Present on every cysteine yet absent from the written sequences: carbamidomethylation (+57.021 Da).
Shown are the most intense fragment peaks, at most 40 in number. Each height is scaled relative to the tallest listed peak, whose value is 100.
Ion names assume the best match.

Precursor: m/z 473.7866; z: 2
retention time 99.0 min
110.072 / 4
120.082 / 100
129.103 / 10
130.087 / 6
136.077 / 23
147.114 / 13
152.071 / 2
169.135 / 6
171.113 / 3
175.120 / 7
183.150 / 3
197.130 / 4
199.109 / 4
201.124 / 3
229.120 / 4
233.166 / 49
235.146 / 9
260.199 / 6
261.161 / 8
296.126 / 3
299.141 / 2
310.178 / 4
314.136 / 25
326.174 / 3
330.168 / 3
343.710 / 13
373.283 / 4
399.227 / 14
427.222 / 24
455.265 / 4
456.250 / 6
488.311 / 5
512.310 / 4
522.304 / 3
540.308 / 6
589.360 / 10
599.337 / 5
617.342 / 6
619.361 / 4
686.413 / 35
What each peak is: y1+ (147.11), y2+ (260.20), y3+ (373.28), y4+ (488.31), y5+ (589.36), y6+ (686.41), y6++ (343.71), b2+ (261.16), y1-H2O+ (129.10), y1-NH3+ (130.09), a2+ (233.17), PT-CO internal (171.11), PT internal (199.11), DI-CO internal (201.12), DI internal (229.12), PTD-H2O internal (296.13), PTD internal (314.14), TDI internal (330.17), LPTD internal (427.22), PTDIL internal (540.31), immonium F (120.08)
Candidate sequences:
1) FLPTDILK (confidence 0.99)
Elemental formula: C46H75N9O12; Calculated monoisotopic mass: 945.5535 Da; Matched intensity: 75%; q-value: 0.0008; Protein match: NAD(P)H-hydrate epimerase (A0A8R1WFV6); Location: 239-246; Organism: Bombyx mori; Order not shown by the fragments: F1-L2

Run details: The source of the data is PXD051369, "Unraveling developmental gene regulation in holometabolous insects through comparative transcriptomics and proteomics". Species: Bombyx mori. Sample conditions: material: whole animal; time: egg, freshly laid (white); stage: egg. Proteins were cut into peptides with trypsin. Fragmentation by HCD; spectra measured on Orbitrap Exploris 480.